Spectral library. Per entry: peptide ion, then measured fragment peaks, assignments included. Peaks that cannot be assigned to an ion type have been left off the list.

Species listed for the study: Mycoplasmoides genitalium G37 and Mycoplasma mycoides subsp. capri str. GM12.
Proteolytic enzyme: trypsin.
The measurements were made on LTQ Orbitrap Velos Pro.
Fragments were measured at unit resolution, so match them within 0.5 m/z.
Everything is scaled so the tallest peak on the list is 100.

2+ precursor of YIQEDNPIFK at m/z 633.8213
{990.5, 100} <y8>
{862.4, 38} <y7>
{972.5, 26} <y8-H2O>
{733.4, 21} <y6>
{735.4, 18} <a6>
{618.3, 13} <y5>
{249.2, 11} <a2>
{1103.5, 11} <y9 or b9-NH3>
Match confidence: very high, 99%